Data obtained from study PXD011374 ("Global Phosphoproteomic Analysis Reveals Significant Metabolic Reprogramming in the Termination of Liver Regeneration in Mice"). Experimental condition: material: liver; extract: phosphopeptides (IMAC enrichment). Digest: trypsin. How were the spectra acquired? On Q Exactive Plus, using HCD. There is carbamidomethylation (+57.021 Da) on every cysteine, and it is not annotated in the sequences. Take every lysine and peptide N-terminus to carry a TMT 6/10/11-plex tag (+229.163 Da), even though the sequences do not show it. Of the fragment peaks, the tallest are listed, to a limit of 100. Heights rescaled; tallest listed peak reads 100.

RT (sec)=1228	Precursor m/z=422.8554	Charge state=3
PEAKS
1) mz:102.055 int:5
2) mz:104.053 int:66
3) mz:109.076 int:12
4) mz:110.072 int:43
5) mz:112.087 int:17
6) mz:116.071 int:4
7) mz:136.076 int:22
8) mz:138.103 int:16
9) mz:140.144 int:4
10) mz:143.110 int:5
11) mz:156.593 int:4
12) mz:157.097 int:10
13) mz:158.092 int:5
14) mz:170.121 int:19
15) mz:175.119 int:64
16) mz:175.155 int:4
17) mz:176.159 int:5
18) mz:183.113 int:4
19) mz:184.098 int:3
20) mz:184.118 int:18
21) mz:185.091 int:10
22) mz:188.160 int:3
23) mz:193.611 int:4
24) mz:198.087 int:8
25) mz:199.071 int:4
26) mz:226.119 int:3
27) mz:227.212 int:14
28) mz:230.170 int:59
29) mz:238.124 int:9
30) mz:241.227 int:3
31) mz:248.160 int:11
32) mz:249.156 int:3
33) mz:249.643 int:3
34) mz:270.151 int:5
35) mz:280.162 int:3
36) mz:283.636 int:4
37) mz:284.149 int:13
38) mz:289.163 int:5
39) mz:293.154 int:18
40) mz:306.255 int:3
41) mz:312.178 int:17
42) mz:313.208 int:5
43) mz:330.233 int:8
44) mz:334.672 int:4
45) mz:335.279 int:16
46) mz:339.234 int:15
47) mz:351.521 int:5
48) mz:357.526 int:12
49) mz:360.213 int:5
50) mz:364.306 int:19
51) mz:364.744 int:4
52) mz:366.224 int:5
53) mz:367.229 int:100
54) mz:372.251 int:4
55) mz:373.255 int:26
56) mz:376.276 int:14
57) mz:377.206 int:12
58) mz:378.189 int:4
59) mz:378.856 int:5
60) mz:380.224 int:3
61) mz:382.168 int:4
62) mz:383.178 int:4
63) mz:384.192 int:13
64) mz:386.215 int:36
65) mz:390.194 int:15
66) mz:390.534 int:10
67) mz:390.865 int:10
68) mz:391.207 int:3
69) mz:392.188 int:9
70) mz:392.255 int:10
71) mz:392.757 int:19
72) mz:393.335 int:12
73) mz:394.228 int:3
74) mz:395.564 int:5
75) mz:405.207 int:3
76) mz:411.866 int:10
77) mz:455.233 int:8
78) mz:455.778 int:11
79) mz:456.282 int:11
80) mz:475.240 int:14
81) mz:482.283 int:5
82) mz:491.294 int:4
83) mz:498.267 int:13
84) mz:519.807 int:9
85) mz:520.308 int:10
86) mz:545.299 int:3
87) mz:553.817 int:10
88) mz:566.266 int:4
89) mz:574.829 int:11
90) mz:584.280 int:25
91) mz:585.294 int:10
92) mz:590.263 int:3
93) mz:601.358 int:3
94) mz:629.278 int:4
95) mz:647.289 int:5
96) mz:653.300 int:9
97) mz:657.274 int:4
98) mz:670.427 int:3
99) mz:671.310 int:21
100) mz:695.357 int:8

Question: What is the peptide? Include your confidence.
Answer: HMSES[Phospho]PNR
P(correct): 0.98

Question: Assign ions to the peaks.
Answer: 102.055 immonium E, 104.053 immonium M, 110.072 immonium H, 112.087 immonium R-NH3, 158.092 y1-NH3, 175.119 y1, 184.118 b1^2+, 193.611 y3^2+, 230.170 tag ion, 284.149 b3-H2O^2+, 289.163 y2, 293.154 b3^2+, 339.234 a1, 367.229 b1, 386.215 y3, 390.194 parent-H3PO4^3+, 392.188 b5-H3PO4^2+, 455.233 y4-H3PO4, 498.267 b2, 584.280 y5-H3PO4, 671.310 y6-H3PO4

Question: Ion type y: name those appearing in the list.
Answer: y1, y2 and y3.